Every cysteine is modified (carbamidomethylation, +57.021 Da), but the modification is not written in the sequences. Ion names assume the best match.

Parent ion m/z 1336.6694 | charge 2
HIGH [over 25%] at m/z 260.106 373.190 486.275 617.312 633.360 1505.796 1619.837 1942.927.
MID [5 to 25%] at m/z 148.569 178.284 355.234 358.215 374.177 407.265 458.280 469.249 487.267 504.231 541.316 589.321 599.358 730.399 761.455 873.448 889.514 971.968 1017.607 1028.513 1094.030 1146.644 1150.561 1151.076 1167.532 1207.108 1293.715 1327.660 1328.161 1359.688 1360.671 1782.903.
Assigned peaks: 373.190: b3 | 633.360: y5 | 260.106: b2 | 1505.796: y12 | 486.275: b4 | 617.312: b5 | 1619.837: y13 | 1942.927: y15 | 1293.715: y10 | 1782.903: y14 | 761.455: y6 | 1328.161: precursor-NH3++ | 1094.030: y17++ | 730.399: b6 | 1017.607: y8 | 1207.108: y19++ | 458.280: a4 | 889.514: y7 | 469.249: b4-NH3 | 407.265: y3 | 358.215: LIM internal | 1028.513: y16++ | 1327.660: precursor-H2O++ | 1167.532: b9 | 971.968: y15++ | 589.321: a5 | 355.234: QLI internal | 1146.644: y9
Rank 1: MQLIMLCYNPDFEKQKPEFLK
Confidence: near certain
Runners-up: nothing close
Elemental formula: C122H190N28O33S3
Calculated mass: 2671.3212 Da
Precursor error: +1.1 ppm
Cleavages seen: 15 of 20
Source protein: Glutathione S-transferase Mu 1 (Gstm1, P10649)
Measured neutral mass: 2671.324 Da
Order taken from the database: M1-Q2, P10-D11, P17-E18, F19-K21

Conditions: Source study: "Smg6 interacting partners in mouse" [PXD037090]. The specimen is from Mus musculus. Adult mouse testis lysate in nondenaturing buffer; IP with anti-SMG6, anti-SMG7 or rabbit IgG on Dynabeads Protein G; washed; nanoLC (C18, 30 min gradient) Orbitrap MS with HCD data-dependent acquisition. The sample: material: chromatoid body from testis; genotype: Smg6 germ-cell conditional knockout (Ngn3-Cre); extract: DDX4 immunoprecipitation (chromatoid body isolation). Protease: trypsin. The peptide ions were fragmented by HCD; the mass spectrometer was LTQ Orbitrap Elite.